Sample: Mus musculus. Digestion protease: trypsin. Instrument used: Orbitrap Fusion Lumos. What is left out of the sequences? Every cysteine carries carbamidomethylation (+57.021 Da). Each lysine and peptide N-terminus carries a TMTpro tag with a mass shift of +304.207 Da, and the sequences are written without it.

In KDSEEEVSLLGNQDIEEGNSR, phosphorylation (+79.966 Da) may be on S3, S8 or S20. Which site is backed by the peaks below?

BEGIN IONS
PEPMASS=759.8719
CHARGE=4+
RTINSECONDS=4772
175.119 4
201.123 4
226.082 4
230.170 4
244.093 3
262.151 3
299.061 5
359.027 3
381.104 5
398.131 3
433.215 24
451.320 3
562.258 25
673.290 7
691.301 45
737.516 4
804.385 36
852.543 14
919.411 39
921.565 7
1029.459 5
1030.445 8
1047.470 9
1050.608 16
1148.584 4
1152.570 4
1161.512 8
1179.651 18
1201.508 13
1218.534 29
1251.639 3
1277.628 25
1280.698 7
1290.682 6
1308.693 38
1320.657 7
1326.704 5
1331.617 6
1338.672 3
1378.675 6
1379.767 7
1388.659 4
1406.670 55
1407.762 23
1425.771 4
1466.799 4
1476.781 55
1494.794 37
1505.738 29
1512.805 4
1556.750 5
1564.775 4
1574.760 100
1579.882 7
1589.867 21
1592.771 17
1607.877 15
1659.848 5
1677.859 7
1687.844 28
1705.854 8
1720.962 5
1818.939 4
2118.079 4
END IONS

The fragment evidence, b5 at 1277.628, b6 at 1406.670 and b7 at 1505.738, agrees with S3 but not with S8. A fit to y6 at 691.301, y8 at 919.411 and b6 at 1406.670 is obtained with S3 and not with S20. KDS[+79.9663]EEEVSLLGNQDIEEGNSR, modified at S3.

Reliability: firm
Peak labels: y1 (175.12); int(SL) (201.12); int(QD) (244.09); y2 (262.15); y4 (433.22); y5 (562.26); y6-H2O (673.29); y6 (691.30); b1 (737.52); y7 (804.39); b2 (852.54); y8 (919.41); b3-H3PO4 (921.57); y9-H2O (1029.46); y9-NH3 (1030.45); y9 (1047.47); b4-H3PO4 (1050.61); b4 (1148.58); y10 (1161.51); b5-H3PO4 (1179.65); y11-NH3 (1201.51); y11 (1218.53); b5 (1277.63); b6-H3PO4 (1308.69); y12 (1331.62); a6 (1378.68); b6-H2O (1388.66); b6 (1406.67); b7-H3PO4 (1407.76); b8-H3PO4 (1494.79); b7 (1505.74); a8 (1564.78); b8-H2O (1574.76); b8 (1592.77); b9-H3PO4 (1607.88); a9 (1677.86); b9-H2O (1687.84); b9 (1705.85); b10-H3PO4 (1720.96); b10 (1818.94); b13 (2118.08)